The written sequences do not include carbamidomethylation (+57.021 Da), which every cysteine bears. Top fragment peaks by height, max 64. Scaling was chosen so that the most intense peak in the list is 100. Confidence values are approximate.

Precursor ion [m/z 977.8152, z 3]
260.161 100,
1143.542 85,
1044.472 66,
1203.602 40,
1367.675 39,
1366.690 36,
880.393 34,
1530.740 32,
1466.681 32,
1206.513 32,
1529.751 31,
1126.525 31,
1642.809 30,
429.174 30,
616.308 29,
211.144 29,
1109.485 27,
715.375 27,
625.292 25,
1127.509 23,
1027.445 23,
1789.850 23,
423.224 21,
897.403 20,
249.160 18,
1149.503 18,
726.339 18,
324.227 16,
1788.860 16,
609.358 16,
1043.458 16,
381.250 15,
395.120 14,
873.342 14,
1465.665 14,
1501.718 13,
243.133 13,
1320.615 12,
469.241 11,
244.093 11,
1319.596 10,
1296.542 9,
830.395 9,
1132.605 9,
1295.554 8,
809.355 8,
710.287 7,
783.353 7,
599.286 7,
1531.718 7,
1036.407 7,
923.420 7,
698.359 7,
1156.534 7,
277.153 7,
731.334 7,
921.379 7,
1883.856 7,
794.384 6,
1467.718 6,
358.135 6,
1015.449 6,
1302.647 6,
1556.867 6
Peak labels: 260.161 y2 +LQ | 423.224 y3 +Y | 794.384 y6 +HAY | 923.420 y7 +E | 1109.485 y8 +W | 1295.554 y10 +DA | 1465.665 y12 +GI | 1788.860 y15 +PLL | 1203.602 y21^2 | 429.174 b4 | 625.292 b6 +PV | 726.339 b7 +T | 783.353 b8 +G | 897.403 b9 +N | 1044.472 b10 +F | 1143.542 b11 +V | 243.133 y2-NH3 | 880.393 b9-NH3 | 1027.445 b10-NH3 | 1126.525 b11-NH3 | 211.144 internal PL | 244.093 internal QD | 249.160 internal YL-CO | 277.153 internal YL | 324.227 internal PLL | 358.135 internal NQD | 381.250 internal PLLG | 469.241 internal PVTGN | 609.358 internal PLLGID | 616.308 internal PVTGNF | 1789.850 y15 iso1
Peptide: ANQDPVTGNFVPLLGIDAWEHAYYLQ
How sure: 99%
Competing matches: none
Elemental formula: C136H195N33O40; Bond coverage: 15 of 25; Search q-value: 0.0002; Source protein: Superoxide dismutase (SMACR_05700, A0A8S8ZSY2); Residues: 177-202; Precursor neutral mass: 2930.424 Da; Specificity: one end was not made by the enzyme

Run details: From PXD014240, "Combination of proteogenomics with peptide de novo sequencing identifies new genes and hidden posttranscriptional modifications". In terms of species, the sample is from Sordaria macrospora. Sample details: strain: R19027 (wild type); genotype: wild type; genome: PRJNA391581; material: mycelium; time: 7 days; medium: BMM liquid medium; method: trypsin digestion, pH 8. Digestion of the proteins employed trypsin.